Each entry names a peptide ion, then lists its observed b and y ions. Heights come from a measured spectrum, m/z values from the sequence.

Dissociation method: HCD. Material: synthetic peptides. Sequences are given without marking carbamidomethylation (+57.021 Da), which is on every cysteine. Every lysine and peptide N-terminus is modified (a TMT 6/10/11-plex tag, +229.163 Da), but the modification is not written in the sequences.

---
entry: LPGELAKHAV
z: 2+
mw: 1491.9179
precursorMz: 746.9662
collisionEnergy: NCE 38
peak_mz: [326.182,343.254,440.307,497.328,527.316,575.843,584.379,626.371,652.908,683.440,688.427,739.455,754.477,810.492,867.561,1053.625,1150.678,1167.750]
intensity: [0.100,1.000,0.020,0.010,0.020,0.250,0.170,0.090,0.240,0.130,0.130,0.070,0.100,0.050,0.070,0.050,0.680,0.010]
ion: ["y3","b1","b2","b3","y8++","y9++","b7++","b4","b8++","y4","b9++","b5","y5","b6","y6","y8","y9","b7"]

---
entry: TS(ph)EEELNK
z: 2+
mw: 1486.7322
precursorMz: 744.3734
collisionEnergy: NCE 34
peak_mz: [331.218,376.276,490.319,498.216,603.403,732.445,756.301,861.488,885.344,990.531]
intensity: [0.600,1.000,0.850,0.160,0.880,0.430,0.320,0.380,0.220,0.620]
ion: ["b1","y1","y2","b2","y3","y4","b4","y5","b5","y6"]

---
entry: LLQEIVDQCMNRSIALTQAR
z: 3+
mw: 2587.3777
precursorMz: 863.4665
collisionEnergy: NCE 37
peak_mz: [175.119,246.156,343.254,374.215,456.338,475.262,508.304,565.325,584.397,588.346,630.846,659.383,710.861,713.440,772.468,774.890,826.524,832.404,859.500,865.450,881.938,908.966,925.592,938.480,965.508,1001.027,1003.001,1040.619,1057.569,1067.031,1108.092,1123.573,1172.122,1207.640]
intensity: [0.348,0.065,0.457,0.043,0.250,0.076,0.022,0.033,0.152,0.087,0.043,0.141,0.022,0.370,0.076,1.000,0.239,0.043,0.185,0.022,0.043,0.054,0.120,0.098,0.065,0.120,0.065,0.293,0.065,0.109,0.065,0.207,0.043,0.054]
ion: ["y1","y2","b1","y3","b2","y4","y9++","y10++","b3","y5","y11++","y6","y12++","b4","y7","y13++","b5","y14++","y8","b12++","y15++","b13++","b6","y16++","b14++","b15++","y17++","b7","b16++","y18++","b17++","y19++","b18++","b19++"]

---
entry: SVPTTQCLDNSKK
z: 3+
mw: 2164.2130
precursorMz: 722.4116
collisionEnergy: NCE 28
peak_mz: [317.202,367.270,376.276,410.786,416.271,467.808,525.321,581.863,661.879,725.908,733.534,776.432,820.566,826.956,875.482,895.480,925.016,1049.635,1231.619]
intensity: [0.230,0.030,0.100,0.060,0.530,1.000,0.070,0.060,0.070,0.050,0.030,0.050,0.030,0.030,0.600,0.030,0.070,0.030,0.100]
ion: ["b1","y2++","y1","y3++","b2","y4++","y5++","y6++","y7++","y8++","y2","y9++","y3","y10++","y11++","b12++","y12++","y5","b9"]